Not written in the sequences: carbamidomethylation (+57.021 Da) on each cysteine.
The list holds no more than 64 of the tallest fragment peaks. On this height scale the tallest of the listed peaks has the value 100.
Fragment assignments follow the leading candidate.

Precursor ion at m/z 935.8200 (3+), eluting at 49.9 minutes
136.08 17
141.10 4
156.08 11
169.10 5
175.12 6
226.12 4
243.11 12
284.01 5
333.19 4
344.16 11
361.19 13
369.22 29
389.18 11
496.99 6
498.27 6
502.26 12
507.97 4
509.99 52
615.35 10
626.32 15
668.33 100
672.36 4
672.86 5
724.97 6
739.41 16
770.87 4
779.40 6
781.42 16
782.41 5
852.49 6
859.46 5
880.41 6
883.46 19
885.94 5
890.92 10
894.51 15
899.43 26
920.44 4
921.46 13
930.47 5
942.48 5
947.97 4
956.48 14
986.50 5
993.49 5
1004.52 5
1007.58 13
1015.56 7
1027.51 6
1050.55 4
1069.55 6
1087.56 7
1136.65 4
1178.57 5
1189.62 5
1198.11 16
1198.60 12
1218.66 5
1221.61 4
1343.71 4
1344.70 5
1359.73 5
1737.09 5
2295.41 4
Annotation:
ion	m/z
y1	156.08
y2	243.11
y3	344.16
y7	668.33
y8	781.42
y9	894.51
y10	1007.58
y11	1136.65
y15++	782.41
y17++	859.46
b2	169.10
b3	226.12
b4	389.18
b5	502.26
b6	615.35
b9	986.50
b10	1087.56
b15++	770.87
b17++	899.43
b10-H2O	1069.55
b17-NH3++	890.92
a2	141.10
a4	361.19
Imm-Y	136.08
Candidates:
1. PAGYLLSFHTPGGQNQEILLPGGITSH with an M+1 precursor	fairly high
Molecular formula: C127H194N34O38 | Cleavages seen: 17 of 26 | Protein match: Tenascin-X (TNXB, P22105) | Measured neutral mass: 2804.438 Da (M+1 peak) | Residues whose order the peaks leave open: P1-A2, S7-H9, P11-G12, G13-N15, P21-I24

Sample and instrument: The sample originates from Homo sapiens. Fragmentation was carried out by HCD.